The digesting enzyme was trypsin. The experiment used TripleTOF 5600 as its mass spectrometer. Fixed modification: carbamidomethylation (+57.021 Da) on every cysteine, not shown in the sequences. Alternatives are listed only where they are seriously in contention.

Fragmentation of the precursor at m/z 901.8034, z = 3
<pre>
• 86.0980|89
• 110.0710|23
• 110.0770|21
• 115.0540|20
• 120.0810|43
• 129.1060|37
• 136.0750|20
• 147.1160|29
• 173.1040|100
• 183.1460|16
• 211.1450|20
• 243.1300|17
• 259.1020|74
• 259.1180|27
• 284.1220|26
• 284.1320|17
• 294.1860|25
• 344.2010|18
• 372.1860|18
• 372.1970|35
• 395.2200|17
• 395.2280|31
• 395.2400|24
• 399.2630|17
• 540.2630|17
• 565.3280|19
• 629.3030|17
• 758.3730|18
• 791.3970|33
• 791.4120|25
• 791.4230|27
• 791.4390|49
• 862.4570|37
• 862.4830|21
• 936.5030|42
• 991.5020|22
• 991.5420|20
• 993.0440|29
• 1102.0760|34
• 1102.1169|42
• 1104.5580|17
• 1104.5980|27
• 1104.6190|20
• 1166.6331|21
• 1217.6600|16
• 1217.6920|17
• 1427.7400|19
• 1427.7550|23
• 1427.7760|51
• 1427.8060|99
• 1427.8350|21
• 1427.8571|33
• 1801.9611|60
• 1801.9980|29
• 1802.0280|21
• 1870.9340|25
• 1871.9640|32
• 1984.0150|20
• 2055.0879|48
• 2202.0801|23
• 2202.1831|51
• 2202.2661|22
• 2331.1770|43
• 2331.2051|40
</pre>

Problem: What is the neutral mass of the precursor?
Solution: Result 2702.388 Da; calc: (m/z − 1.00728) × 3.

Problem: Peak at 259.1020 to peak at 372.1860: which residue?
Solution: Observed 113.0840, residue mass 113.0841, matched to leucine or isoleucine (L/I).

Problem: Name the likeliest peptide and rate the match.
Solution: GSNLEFALGYSHPILIEAPEGITFK (firm)

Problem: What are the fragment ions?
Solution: 86.0980 is L/I immonium | 110.0710 is H immonium | 120.0810 is F immonium | 136.0750 is Y immonium | 259.1020 is b(3)+ | 284.1220 is internal PEG | 294.1860 is y(2)+ | 372.1860 is b(4)+ | 395.2280 is y(3)+ | 565.3280 is y(5)+ | 791.4120 is b(15)-H2O++ | 791.4230 is y(7)+ | 862.4570 is y(8)+ | 936.5030 is y(17)++ | 991.5020 is y(9)+ | 993.0440 is y(18)++ | 1102.0760 is y(20)++ | 1104.5980 is y(10)+ | 1166.6331 is y(21)++ | 1217.6920 is y(11)+ | 1427.8060 is y(13)+ | 1871.9640 is y(17)+

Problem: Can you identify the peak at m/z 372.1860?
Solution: m/z 372.1860 is assigned as b(4)+, that is, the first 4 residues (GSNL), charge 1+.

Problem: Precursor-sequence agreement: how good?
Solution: Taking 901.8058 as the calculated m/z, the error equals -2.7 ppm.